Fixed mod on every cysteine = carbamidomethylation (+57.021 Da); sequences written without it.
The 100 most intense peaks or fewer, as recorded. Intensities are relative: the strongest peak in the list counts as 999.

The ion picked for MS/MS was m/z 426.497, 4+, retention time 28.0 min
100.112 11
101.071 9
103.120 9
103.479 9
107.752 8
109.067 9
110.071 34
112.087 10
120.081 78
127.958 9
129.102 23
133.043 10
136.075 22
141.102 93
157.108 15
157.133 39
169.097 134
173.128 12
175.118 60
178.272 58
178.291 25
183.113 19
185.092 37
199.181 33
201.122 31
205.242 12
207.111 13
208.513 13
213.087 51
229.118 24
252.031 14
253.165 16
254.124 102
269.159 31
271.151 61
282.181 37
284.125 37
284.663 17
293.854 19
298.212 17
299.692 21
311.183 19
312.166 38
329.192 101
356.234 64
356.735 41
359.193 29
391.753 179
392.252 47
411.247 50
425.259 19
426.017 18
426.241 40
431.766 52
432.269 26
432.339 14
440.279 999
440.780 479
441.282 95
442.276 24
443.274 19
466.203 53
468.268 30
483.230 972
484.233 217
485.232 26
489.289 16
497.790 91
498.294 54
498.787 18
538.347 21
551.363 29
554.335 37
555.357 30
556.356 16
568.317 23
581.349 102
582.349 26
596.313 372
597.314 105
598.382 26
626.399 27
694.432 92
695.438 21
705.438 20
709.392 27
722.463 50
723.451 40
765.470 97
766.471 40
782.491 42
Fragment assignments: 175.12 = y1 +R, 329.19 = y3 +PG, 598.38 = y5 +LR, 299.69 = y5^2, 356.23 = y6^2 +I, 782.49 = y7 +A, 391.75 = y7^2, 440.28 = y8^2 +P, 293.85 = y8^3, 497.79 = y9^2 +D, 554.34 = y10^2 +I, 271.15 = b2 +NR, 483.23 = b4 +PD, 596.31 = b5 +I, 709.39 = b6 +I, 157.11 = y1-H2O, 311.18 = y3-H2O, 312.17 = y3-NH3, 468.27 = y4-NH3, 581.35 = y5-NH3, 694.43 = y6-NH3, 765.47 = y7-NH3, 431.77 = y8-NH3^2, 254.12 = b2-NH3, 466.20 = b4-NH3, 568.32 = a5, 141.10 = internal PA-CO, 169.10 = internal PA, 185.09 = internal PD-CO, 201.12 = internal DI-CO, 213.09 = internal PD, 229.12 = internal DI, 282.18 = internal PAI, 284.13 = internal DPA, 298.21 = internal AIL, 551.36 = internal PAILR, 112.09 = imm. R-NH3, 356.74 = y6^2 M+1, 392.25 = y7^2 M+1, 432.27 = y8-NH3^2 M+1, 440.78 = y8^2 M+1, 441.28 = y8^2 M+2, 484.23 = b4 M+1, 485.23 = b4 M+2, 498.29 = y9^2 M+1, 582.35 = y5-NH3 M+1, 597.31 = b5 M+1, 695.44 = y6-NH3 M+1, 766.47 = y7-NH3 M+1
Best match: NRPDIIDPAILRPGR, probability 0.80; alternatively NRPDLLDPALLRPGR, probability 0.10; alternatively NRPDILDPALLRPGR, probability 0.10
The I/L forms fit the peaks equally well.
Measured neutral mass: 1701.959 Da

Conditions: organism=Homo sapiens. Recorded for this sample: material: conditioned medium; strain: leader subpopulation. Protease used: trypsin. Setup: Thermo Orbitrap Fusion Lumos Tribrid, HCD.